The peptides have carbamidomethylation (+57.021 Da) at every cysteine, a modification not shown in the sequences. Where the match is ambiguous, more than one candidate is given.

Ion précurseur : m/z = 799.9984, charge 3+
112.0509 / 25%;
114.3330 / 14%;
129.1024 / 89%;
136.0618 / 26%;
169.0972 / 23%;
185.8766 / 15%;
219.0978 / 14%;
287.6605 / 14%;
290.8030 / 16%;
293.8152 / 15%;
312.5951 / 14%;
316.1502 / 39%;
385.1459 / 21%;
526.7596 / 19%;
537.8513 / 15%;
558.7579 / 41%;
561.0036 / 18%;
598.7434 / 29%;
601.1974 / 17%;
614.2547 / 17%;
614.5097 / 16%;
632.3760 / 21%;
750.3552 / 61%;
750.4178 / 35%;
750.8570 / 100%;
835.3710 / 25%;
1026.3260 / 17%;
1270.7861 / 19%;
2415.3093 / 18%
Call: unknown
Measured neutral mass: 2396.973 Da

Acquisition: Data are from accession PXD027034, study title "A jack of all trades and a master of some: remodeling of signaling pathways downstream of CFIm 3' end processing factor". Sample organism: Homo sapiens. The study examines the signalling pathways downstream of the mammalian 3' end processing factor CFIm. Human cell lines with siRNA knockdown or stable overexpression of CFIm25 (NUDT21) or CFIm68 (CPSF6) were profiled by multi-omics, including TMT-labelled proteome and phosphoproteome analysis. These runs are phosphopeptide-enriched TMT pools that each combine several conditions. Conditions of this sample: material: cultured cells (cell line). The experiment used Q Exactive HF as its mass spectrometer.